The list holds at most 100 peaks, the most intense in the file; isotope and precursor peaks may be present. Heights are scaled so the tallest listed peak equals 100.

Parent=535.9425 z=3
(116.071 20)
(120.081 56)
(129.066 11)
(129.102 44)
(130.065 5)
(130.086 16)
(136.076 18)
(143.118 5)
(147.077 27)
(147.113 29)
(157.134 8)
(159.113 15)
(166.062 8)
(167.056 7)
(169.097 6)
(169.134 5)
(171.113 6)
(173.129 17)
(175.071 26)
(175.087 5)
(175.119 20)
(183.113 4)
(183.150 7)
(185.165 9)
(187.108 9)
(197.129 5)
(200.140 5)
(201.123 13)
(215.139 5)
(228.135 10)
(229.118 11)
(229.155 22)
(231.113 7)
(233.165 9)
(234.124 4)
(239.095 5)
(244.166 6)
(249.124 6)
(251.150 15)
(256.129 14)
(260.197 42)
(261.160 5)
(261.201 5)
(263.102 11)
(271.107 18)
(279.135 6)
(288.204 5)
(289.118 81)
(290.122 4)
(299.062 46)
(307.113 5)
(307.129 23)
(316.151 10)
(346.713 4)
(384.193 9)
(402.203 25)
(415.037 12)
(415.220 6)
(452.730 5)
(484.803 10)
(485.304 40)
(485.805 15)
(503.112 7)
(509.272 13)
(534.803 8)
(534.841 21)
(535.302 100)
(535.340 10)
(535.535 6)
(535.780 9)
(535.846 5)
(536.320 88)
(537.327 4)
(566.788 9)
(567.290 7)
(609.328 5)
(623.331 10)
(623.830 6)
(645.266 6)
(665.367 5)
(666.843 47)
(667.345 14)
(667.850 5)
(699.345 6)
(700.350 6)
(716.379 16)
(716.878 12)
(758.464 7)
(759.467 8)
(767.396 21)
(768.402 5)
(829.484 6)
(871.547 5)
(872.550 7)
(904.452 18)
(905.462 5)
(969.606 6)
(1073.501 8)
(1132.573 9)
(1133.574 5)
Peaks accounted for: 120.081 is immonium F | 129.102 is y1-18 | 130.086 is y1-17 | 147.077 is a2 | 147.113 is y1 | 175.071 is b2 | 256.129 is b3-18 | 260.197 is y2 | 261.201 is y2+i | 316.151 is internal-SID | 415.220 is internal-VSID | 452.730 is y8^2 | 509.272 is y9^2 | 566.788 is y10^2 | 567.290 is y10^2+i | 609.328 is y5 | 623.331 is y11^2 | 623.830 is y11^2+i | 666.843 is y12^2 | 667.345 is y12^2+i | 667.850 is y12^2+2i | 716.379 is y13^2 | 716.878 is y13^2+i | 767.396 is y7 | 768.402 is y7+i | 904.452 is y8 | 905.462 is y8+i | 1132.573 is y10 | 1133.574 is y10+i
Call: SSVSIDIHSASFDLK
Confidence in the match: confident, 99%
Modifications: none
Chemical formula: C70H112N18O25
Monoisotopic mass: 1604.8046 Da
Protein match: Eukaryotic translation initiation factor 2-alpha kinase (PEK, Q9NIV1)
Species: Drosophila melanogaster
Observed mass: 1604.806 Da
Stretches of unproven order: S9-A10, S11-D13

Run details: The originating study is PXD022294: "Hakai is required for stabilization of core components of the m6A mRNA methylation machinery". The sample was obtained from Drosophila melanogaster. For digestion, trypsin was used. Mass spectrometer: Q Exactive Plus. Fragmentation method: HCD.